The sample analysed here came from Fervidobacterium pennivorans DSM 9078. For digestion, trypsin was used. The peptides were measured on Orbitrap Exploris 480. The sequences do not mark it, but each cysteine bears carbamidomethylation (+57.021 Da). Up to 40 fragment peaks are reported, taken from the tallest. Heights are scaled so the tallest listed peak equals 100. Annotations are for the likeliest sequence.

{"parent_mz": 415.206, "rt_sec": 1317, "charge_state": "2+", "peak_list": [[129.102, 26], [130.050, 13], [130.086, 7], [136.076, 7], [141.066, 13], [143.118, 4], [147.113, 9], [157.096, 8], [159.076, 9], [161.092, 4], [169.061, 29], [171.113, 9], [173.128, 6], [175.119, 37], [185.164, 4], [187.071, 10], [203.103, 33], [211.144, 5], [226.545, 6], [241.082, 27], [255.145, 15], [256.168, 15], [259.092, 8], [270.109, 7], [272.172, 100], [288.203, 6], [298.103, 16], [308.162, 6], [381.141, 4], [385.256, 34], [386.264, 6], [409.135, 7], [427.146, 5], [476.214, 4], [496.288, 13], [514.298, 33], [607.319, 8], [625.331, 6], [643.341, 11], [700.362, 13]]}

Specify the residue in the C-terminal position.
R = arginine.

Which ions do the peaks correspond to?
y1 = 175.119, y2 = 272.172, y3 = 385.256, y4 = 514.298, y5 = 643.341, y6 = 700.362, b2 = 187.071, y2-NH3 = 255.145, y4-H2O = 496.288, y5-H2O = 625.331, b2-H2O = 169.061, b3-H2O = 298.103, b4-H2O = 427.146, a2 = 159.076, int(LP) = 211.144, int(EE-H2O) = 241.082, int(EE) = 259.092

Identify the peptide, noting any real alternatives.
1) EGEELPR (confidence 99%)

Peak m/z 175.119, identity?
That peak, m/z 175.119, is y1: the last residue (R), charge 1+.

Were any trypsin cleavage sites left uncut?
No missed sites.

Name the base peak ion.
The annotation at m/z 272.172 is y2, which stands for the last 2 residues (PR), charge 1+.